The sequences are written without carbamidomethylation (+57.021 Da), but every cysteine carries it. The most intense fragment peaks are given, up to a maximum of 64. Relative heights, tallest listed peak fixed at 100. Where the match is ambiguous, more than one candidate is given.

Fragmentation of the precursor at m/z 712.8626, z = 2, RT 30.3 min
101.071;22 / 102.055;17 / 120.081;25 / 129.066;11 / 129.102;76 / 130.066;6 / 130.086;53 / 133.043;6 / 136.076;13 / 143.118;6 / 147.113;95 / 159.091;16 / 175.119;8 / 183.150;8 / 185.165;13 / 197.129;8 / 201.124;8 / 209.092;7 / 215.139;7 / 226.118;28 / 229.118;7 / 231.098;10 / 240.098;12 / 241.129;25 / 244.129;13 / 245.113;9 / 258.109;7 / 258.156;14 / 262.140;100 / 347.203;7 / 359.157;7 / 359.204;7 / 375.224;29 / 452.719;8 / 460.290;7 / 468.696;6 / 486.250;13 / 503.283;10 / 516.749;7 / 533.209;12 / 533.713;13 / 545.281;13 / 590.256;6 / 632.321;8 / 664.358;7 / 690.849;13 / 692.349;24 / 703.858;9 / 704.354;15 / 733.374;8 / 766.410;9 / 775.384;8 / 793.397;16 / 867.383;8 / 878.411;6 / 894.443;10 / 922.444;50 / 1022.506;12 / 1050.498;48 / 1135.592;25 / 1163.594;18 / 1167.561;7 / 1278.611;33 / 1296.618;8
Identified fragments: 147.113 is y1; 262.140 is y2; 375.224 is y3; 503.283 is y4; 632.321 is y5; 733.374 is y6; 1167.561 is y9; 258.156 is b2; 359.204 is b3; 545.281 is b4; 692.349 is b5; 793.397 is b6; 922.444 is b7; 1050.498 is b8; 1163.594 is b9; 1278.611 is b10; 129.102 is y1-H2O; 130.086 is y1-NH3; 244.129 is y2-H2O; 245.113 is y2-NH3; 486.250 is y4-NH3; 241.129 is b2-NH3; 775.384 is b6-H2O; 452.719 is b7-H2O²⁺; 516.749 is b8-H2O²⁺; 664.358 is a5; 894.443 is a7; 1022.506 is a8; 1135.592 is a9; 703.858 is precursor-H2O²⁺; 704.354 is precursor-NH3²⁺; 201.124 is int LD-CO; 229.118 is int LD; 231.098 is int TE; 240.098 is int EQ-H2O; 258.109 is int EQ; 359.157 is int TEQ; 101.071 is imm. Q; 102.055 is imm. E; 120.081 is imm. F; 159.091 is imm. W
Candidates, best first: {"TRTWFTEQLDK": 0.99}
Formula: C64H97N17O20 | Theoretical neutral mass: 1423.7096 Da | Mass error: +0.7 ppm | Matched intensity: 81% | Cleavages seen: 9 of 10 | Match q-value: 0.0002 | Protein's organism: Salmo salar

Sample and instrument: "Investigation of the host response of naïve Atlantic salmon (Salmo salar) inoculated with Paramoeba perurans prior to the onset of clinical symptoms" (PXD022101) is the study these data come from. Sample from Salmo salar. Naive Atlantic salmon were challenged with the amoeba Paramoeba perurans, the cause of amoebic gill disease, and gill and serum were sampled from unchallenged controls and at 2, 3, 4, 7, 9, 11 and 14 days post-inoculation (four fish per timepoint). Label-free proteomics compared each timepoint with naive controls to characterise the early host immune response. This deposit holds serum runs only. Sample conditions: material: blood serum. Proteins were subjected to digestion with trypsin. MS/MS on Q Exactive, fragmentation by HCD.